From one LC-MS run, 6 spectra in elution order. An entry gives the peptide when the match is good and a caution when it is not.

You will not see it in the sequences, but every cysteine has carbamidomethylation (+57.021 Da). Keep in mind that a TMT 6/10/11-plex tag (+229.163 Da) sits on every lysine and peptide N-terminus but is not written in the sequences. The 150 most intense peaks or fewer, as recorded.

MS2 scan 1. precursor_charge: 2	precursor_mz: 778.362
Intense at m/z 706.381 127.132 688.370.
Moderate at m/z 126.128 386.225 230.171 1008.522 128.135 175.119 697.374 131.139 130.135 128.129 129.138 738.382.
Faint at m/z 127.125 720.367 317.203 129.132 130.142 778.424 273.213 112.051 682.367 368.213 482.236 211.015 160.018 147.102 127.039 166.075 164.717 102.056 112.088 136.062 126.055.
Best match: not identified

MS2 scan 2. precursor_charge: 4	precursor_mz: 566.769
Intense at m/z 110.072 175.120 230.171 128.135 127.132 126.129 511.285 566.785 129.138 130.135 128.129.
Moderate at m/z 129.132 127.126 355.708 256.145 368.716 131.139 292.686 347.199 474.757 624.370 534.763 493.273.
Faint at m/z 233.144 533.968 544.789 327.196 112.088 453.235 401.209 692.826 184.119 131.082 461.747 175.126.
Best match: HGSLS[Phospho]ADDSTPDTSPGVRR
Confidence: 0.35
Competing matches: HGSLSADDSTPDTS[Phospho]PGVRR (0.30); HGSLSADDS[Phospho]TPDTSPGVRR (0.05); HGSLSADDST[Phospho]PDTSPGVRR (0.05)
Peaks accounted for for the first candidate:
110.072 → imm(H)
112.088 → imm(R-NH3)
126.129 → reporter ion
127.126 → reporter ion
127.132 → reporter ion
128.129 → reporter ion
128.135 → reporter ion
129.132 → reporter ion
129.138 → reporter ion
130.135 → reporter ion
131.139 → reporter ion
175.120 → y1
184.119 → b1²⁺
230.171 → intact tag
256.145 → b3²⁺
292.686 → y5²⁺
327.196 → y6-H2O²⁺
347.199 → b5-H3PO4²⁺
493.273 → b3-H2O
511.285 → b3
624.370 → b4
692.826 → y13-H2O²⁺

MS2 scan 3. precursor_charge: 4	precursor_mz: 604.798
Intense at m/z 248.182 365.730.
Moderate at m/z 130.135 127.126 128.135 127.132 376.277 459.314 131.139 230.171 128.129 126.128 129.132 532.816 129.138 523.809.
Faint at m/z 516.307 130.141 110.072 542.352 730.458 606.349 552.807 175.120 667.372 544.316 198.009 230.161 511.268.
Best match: no reliable match

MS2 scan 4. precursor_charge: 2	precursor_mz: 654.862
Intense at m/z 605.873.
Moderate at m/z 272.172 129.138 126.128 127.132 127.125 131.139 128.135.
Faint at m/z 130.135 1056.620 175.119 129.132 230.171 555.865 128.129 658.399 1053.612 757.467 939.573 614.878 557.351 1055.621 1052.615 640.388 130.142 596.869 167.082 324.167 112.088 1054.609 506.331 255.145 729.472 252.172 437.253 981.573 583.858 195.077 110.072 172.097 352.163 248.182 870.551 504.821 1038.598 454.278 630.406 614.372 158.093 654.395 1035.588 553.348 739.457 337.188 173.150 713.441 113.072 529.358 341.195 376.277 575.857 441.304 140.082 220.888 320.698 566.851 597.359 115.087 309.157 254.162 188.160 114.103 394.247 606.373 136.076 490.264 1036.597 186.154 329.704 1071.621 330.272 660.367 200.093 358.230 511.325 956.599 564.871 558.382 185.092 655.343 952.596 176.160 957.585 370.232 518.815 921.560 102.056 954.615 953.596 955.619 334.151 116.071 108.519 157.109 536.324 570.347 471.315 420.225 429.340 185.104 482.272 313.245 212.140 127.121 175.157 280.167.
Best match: QRSRS[Phospho]LPR
Confidence: 0.50
Competing matches: QRS[Phospho]RSLPR (0.10)
Peaks accounted for for the first candidate:
112.088 → imm(R-NH3)
126.128 → reporter ion
127.121 → reporter ion
127.125 → reporter ion
127.132 → reporter ion
128.129 → reporter ion
128.135 → reporter ion
129.132 → reporter ion
129.138 → reporter ion
130.135 → reporter ion
130.142 → reporter ion
131.139 → reporter ion
157.109 → y1-H2O
158.093 → y1-NH3
175.119 → y1
230.171 → intact tag
254.162 → y2-H2O
255.145 → y2-NH3
272.172 → y2
358.230 → b1
370.232 → b4-H2O²⁺
454.278 → y4-H3PO4
518.815 → b7-H3PO4²⁺
605.873 → precursor-H3PO4²⁺
606.373 → precursor-H3PO4²⁺+i
729.472 → a4
739.457 → b4-H2O
757.467 → b4
939.573 → b6-H3PO4

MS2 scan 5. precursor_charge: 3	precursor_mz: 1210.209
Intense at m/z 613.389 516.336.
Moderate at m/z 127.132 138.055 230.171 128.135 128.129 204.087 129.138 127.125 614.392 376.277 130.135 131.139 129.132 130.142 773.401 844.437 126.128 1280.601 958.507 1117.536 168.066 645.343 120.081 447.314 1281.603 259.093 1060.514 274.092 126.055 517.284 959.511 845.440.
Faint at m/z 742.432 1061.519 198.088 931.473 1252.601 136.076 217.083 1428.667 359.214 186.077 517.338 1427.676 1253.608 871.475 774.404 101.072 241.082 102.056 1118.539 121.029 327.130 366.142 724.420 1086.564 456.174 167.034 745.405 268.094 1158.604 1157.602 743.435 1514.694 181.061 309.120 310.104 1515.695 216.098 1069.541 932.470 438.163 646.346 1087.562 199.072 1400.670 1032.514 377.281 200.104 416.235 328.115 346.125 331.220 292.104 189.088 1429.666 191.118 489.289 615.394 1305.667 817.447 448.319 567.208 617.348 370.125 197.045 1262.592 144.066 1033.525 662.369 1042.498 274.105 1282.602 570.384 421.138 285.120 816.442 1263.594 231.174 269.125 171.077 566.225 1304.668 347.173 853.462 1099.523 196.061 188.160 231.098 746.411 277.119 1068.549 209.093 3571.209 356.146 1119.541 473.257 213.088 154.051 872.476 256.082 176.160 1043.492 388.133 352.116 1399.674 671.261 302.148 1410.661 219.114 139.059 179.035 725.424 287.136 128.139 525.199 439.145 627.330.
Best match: none found

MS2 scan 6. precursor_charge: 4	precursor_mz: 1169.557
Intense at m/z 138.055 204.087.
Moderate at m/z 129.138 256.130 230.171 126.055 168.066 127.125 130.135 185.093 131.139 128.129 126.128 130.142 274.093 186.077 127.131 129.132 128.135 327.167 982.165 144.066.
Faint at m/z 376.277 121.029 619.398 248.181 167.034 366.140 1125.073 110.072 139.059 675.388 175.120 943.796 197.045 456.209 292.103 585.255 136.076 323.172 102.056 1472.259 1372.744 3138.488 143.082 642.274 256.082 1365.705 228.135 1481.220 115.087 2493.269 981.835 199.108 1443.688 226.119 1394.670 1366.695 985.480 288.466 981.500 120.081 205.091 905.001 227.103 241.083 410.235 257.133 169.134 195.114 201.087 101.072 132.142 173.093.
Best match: unknown

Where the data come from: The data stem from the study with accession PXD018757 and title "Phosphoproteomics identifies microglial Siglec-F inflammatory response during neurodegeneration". Source species: Mus musculus. Urea lysis, trypsin digestion, TMT 6/10-plex labelling, pTyr IP plus IMAC, pSer/pThr motif IP, high-pH fractionation, Fe-NTA; nanoLC-MS/MS on Q Exactive Plus/HF-X Orbitrap, HCD. Experimental condition: method: TMT labelled, phosphopeptide enrichment, LC-MS/MS. Cleaved with trypsin. Fragmentation was done with HCD.